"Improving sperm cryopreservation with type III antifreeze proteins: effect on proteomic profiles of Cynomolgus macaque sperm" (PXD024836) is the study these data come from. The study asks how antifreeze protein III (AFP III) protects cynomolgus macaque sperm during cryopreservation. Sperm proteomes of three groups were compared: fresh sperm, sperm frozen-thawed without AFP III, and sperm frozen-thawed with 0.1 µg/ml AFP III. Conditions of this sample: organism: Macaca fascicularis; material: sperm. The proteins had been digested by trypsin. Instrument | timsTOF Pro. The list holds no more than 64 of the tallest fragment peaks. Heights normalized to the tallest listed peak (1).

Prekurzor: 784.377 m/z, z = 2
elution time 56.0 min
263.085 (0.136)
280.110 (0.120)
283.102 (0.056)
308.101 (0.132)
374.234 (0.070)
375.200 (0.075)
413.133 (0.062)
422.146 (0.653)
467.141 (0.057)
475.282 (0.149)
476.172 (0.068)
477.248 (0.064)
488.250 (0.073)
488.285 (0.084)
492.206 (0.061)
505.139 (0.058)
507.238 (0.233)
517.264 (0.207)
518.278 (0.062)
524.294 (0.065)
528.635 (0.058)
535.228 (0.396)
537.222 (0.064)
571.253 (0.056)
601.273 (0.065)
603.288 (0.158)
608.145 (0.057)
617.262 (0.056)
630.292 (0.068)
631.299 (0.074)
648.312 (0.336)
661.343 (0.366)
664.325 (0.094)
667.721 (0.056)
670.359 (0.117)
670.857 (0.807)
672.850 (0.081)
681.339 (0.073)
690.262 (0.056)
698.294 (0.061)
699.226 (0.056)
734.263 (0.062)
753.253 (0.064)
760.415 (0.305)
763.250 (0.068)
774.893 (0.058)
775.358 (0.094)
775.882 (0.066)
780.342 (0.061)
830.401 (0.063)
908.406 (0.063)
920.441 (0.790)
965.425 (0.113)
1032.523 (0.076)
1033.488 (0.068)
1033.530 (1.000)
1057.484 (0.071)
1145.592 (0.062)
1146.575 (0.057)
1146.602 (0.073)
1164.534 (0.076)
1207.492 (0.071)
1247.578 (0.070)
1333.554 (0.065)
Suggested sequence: C(cam)FNILC(cam)VGETGIGK 80% or C(cam)FNILC(cam)VGETGLGK 15%
Precursor neutral mass: 1566.739 Da
Peak assignments (best match): a2 = 280.11, b2 = 308.10, y4 = 374.23, FNI internal = 375.20, b3 = 422.15, y5 = 475.28, FNIL internal = 488.29, y10++ = 517.26, b4 = 535.23, b5-H2O = 630.29, b5 = 648.31, y7 = 661.34, y8 = 760.42, prec-H2O++ = 775.36, y9 = 920.44, y10 = 1033.53, y11 = 1146.60